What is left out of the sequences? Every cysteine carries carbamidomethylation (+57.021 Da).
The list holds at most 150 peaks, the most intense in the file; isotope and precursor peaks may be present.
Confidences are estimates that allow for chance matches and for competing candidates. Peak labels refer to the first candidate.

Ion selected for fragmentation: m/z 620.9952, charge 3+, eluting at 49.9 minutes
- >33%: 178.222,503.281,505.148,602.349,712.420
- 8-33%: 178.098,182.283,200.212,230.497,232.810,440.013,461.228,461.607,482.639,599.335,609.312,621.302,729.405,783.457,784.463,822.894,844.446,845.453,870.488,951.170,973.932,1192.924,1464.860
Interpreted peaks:
503.281: y5
602.349: y6 +V
844.446: y8 +NQ
599.335: b5
712.420: b6 +I
783.457: b7 +A
870.488: b8 +S
784.463: b7 isotope
845.453: y8 isotope
Putative peptide: KIDEIIASM[Oxidation]NQVAEGVK
P(correct): 0.90
Modifications: oxidation on M9 | Monoisotopic mass: 1859.9663 Da | Intensity explained: 40% | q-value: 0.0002 | Protein: Glycerol-3-phosphate dehydrogenase [NAD(P)+] (gpsA, A0QRJ6) | Neutral mass: 1859.964 Da

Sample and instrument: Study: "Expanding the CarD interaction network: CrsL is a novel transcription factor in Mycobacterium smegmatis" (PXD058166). Sample organism: Mycolicibacterium smegmatis. Proteins were digested with trypsin. Acquired on Orbitrap Fusion Lumos with HCD.